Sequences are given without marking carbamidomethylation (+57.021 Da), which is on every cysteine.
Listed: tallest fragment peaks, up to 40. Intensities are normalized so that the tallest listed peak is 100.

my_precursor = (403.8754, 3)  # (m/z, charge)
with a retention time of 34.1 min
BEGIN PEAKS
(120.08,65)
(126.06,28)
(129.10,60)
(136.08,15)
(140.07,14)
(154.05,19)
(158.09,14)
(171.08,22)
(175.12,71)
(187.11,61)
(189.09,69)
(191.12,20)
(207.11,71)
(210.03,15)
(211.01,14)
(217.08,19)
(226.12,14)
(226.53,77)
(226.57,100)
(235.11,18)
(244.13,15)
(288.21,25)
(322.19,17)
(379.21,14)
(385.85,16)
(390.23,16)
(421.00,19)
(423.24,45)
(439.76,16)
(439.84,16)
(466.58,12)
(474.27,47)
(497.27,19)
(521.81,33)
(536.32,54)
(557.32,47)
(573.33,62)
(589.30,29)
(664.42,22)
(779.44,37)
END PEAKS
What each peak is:
imm(F) 120.08
y1-NH3 158.09
y1 175.12
a2 189.09
b2 217.08
y2 322.19
y6++ 390.23
y3 423.24
y7++ 439.76
y8++ 497.27
y4 536.32
y5 664.42
y6 779.44
Top candidate: SEDVDKLTFR [very high, 99%]
Modified residues: none
Precursor mass error: +0.5 ppm
Share of listed intensity explained: 34%
Bond coverage: 8 of 9
Protein match: Gfd2/YDR514C-like C-terminal domain-containing protein (FOMPIDRAFT_1022316, S8EFH4)
Position in protein: 229-238
Neutral mass: 1208.604 Da
Order taken from the database: S1-E2

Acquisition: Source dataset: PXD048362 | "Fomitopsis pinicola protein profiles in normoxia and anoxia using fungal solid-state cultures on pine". Taxonomy: Fomitopsis pinicola. The proteins had been digested by trypsin. The instrument in this experiment was Orbitrap Exploris 480.